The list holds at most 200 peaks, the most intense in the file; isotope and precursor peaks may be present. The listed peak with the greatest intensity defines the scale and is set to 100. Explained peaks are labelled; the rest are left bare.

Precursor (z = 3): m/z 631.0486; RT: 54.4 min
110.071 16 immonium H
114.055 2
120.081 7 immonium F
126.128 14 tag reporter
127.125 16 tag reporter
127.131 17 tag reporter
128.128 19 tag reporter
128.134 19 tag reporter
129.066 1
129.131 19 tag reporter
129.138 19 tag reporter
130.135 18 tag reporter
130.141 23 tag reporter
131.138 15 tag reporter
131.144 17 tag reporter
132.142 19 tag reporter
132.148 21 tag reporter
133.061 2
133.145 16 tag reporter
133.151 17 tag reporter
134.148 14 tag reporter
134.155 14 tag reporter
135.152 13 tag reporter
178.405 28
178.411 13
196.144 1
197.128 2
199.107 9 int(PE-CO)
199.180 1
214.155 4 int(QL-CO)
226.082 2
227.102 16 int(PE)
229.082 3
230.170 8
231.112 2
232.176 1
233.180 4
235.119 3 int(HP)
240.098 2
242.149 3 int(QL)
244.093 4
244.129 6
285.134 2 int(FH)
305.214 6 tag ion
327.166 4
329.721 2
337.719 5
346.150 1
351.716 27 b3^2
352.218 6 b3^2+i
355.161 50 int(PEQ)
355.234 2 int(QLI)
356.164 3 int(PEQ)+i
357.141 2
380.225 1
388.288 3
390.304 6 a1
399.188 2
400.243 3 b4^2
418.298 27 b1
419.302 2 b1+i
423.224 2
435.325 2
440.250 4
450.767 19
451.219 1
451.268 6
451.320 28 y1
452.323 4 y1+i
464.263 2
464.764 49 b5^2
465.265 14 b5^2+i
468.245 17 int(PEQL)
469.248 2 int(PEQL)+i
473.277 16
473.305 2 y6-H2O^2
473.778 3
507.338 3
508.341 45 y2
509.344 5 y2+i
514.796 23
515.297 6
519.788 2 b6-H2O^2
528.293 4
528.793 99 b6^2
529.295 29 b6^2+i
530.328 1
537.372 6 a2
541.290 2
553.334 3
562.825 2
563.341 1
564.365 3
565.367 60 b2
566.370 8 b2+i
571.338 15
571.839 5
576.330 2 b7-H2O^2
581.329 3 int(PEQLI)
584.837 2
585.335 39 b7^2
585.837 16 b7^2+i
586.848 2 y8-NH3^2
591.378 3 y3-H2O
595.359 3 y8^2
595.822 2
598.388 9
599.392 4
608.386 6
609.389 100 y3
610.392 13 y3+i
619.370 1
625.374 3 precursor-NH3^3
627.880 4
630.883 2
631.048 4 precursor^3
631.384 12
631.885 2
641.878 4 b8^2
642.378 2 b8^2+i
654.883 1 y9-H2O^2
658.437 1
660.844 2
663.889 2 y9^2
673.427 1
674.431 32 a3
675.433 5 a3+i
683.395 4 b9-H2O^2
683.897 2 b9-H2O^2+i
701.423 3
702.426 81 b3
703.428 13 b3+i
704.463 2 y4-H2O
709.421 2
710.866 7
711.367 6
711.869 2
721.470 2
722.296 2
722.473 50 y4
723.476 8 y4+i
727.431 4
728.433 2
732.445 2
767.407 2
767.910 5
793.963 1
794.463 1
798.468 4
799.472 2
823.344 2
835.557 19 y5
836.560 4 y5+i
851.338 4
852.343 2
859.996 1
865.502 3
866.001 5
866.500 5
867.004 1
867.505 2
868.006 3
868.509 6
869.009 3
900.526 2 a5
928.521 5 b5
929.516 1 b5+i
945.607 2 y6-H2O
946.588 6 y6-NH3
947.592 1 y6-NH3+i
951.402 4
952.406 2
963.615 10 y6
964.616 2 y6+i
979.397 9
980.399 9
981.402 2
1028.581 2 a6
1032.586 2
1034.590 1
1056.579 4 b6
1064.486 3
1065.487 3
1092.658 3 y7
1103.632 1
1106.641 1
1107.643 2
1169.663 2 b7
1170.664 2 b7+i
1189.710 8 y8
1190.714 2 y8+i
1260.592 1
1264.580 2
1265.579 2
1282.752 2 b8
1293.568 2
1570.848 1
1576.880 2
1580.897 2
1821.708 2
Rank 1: (tmtpro)-LFHPEQLITGK(tmtpro), weak, 50% or (tmtpro)-IFHPEQLITGK(tmtpro), weak, 50%

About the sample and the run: Derived from Homo sapiens. The digest was prepared with trypsin. Which instrument and fragmentation? Orbitrap Fusion Lumos and HCD.